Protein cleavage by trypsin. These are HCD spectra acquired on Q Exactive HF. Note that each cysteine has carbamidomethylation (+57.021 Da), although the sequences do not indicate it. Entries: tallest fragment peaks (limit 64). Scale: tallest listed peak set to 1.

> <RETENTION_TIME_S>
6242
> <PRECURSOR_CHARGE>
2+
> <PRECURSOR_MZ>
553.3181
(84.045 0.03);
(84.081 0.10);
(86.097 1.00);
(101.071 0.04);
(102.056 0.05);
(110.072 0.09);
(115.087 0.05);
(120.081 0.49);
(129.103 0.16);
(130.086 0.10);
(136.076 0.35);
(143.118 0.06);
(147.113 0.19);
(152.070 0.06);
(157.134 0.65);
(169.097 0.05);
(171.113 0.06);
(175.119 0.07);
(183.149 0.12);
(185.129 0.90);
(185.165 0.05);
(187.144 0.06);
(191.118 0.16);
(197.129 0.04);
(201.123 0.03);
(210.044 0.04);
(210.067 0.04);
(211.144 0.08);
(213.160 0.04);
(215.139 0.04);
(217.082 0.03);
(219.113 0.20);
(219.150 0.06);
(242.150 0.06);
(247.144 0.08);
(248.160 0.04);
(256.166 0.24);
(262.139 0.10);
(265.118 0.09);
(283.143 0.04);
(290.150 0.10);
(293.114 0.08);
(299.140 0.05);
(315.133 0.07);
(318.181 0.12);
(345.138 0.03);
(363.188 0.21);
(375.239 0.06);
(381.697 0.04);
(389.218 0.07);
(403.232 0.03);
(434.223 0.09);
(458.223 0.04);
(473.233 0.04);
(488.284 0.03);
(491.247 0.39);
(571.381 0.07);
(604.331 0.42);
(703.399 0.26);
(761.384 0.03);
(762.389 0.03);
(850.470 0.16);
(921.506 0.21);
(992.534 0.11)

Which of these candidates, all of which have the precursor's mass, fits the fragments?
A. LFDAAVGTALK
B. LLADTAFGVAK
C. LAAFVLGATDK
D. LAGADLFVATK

Candidate C. Matches (b and y ions) = 2 for A, 2 for B, 13 for C and 6 for D.

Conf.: 99%
Peaks accounted for:
- 84.081: K-NH3 immonium
- 86.097: L/I immonium
- 120.081: F immonium
- 129.103: y(1)-H2O
- 130.086: y(1)-NH3
- 143.118: int. LG-CO
- 147.113: y(1)
- 157.134: a(2)
- 171.113: int. LG
- 185.129: b(2)
- 185.165: int. VL-CO
- 191.118: int. AF-CO
- 213.160: int. VL
- 217.082: int. TD
- 219.113: int. AF
- 219.150: int. FV-CO
- 242.150: int. LGA
- 247.144: int. FV
- 256.166: b(3)
- 262.139: y(2)
- 290.150: int. AAF
- 318.181: int. AFV
- 363.188: y(3)
- 375.239: a(4)
- 389.218: int. AAFV
- 403.232: b(4)
- 434.223: y(4)
- 473.233: y(5)-H2O
- 491.247: y(5)
- 604.331: y(6)
- 703.399: y(7)
- 850.470: y(8)
- 921.506: y(9)
- 992.534: y(10)